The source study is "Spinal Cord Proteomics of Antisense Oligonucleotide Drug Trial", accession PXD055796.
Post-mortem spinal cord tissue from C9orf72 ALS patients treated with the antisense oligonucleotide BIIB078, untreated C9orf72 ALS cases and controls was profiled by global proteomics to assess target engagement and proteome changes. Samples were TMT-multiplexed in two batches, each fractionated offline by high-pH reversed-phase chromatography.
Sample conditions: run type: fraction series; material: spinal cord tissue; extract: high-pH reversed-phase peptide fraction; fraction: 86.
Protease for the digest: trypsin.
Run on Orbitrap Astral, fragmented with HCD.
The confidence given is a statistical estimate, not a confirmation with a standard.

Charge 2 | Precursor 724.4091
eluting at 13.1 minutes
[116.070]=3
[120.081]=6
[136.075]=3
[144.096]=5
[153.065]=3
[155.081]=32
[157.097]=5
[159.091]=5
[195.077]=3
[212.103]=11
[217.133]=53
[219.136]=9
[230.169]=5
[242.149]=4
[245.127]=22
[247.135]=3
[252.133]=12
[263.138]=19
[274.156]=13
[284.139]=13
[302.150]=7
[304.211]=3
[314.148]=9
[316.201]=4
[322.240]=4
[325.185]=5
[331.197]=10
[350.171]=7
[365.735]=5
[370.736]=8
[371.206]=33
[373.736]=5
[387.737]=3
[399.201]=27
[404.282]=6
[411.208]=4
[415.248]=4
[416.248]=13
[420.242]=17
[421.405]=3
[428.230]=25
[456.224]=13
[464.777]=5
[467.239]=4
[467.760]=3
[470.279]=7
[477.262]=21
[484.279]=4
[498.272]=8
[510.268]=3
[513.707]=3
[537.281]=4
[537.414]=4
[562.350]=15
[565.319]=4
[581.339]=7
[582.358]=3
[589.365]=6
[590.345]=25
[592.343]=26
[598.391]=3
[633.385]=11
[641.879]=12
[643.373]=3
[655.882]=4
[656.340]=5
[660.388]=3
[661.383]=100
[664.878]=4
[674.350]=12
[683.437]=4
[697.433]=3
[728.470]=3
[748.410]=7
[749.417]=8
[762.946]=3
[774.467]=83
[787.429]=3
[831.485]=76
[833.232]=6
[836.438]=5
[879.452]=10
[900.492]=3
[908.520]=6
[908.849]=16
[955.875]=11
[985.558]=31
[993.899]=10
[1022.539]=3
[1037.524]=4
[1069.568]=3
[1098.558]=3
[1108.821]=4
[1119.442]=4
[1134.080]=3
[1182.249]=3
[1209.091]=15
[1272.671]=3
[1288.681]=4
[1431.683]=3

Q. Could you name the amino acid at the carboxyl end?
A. T, threonine.

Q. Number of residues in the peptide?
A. 12 residues.

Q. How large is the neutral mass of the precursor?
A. That works out to 1446.804 Da: (m/z − 1.00728) × 2.

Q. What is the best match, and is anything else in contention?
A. [+304.2071]-DGLALGPGPFVT
Match confidence: almost certain, 99%

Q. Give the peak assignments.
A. 661.38 b4, 774.47 b5, 831.49 b6, 985.56 b8, 399.20 int. PGPF, 590.35 b3, 477.26 b2, 420.24 b1, 562.35 a3, 674.35 y7, 252.13 int. PGP, 633.39 a4, 212.10 int. GPG, 219.14 y2, 498.27 int. PGPFV, 302.15 int. GPF, 120.08 F immonium, 325.19 int. LGPG, 656.34 y7-H2O, 242.15 int. GLA, 787.43 y8, 643.37 b4-H2O

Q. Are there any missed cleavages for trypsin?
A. It has none.

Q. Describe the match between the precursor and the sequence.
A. Theory gives m/z 724.4094; the error is then -0.5 ppm.